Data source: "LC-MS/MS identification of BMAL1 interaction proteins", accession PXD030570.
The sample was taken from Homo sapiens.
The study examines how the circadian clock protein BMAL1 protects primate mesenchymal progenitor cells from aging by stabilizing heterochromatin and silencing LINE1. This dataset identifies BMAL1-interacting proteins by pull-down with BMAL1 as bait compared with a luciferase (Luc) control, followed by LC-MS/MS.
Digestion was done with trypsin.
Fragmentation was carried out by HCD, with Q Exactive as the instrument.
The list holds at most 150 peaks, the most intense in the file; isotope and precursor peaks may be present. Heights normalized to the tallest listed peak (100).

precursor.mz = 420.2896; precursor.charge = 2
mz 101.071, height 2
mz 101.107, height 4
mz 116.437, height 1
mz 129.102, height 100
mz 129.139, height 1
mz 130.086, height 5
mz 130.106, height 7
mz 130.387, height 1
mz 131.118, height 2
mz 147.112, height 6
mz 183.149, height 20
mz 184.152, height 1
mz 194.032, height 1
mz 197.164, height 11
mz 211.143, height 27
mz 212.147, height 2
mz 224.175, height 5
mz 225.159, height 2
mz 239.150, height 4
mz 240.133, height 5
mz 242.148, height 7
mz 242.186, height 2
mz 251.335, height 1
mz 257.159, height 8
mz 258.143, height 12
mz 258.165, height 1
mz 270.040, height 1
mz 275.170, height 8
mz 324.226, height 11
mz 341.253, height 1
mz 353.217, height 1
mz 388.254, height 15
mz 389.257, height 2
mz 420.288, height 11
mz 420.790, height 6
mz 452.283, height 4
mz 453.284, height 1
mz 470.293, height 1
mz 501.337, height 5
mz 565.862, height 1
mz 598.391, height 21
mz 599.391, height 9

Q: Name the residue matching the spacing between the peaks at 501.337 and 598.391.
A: For a gap of 97.054, the match is proline (P), with residue mass 97.053.

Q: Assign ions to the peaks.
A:
129.102  y1-H2O
598.391  y5
388.254  y3
258.143  y2-NH3
420.288  p++
324.226  int. LPI
599.391  y5 isotope
257.159  y2-H2O
275.170  y2
130.106  y1-H2O isotope
147.112  y1
420.790  p++ isotope
130.086  y1-NH3
224.175  b2-H2O
501.337  y4
101.107  a1
452.283  int. PIIQ
389.257  y3 isotope
242.186  b2
225.159  b2-NH3
101.071  immonium Q
453.284  int. PIIQ isotope
258.165  y2-H2O isotope

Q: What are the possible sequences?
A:
#1 KLPIIQK | 0.99

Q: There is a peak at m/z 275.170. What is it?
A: The peak at m/z 275.170 belongs to y2, i.e. the last 2 residues (QK), charge 1+.

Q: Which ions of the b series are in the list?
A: b2.

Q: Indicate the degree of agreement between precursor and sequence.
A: Theory gives m/z 420.2893; the error is then +0.7 ppm.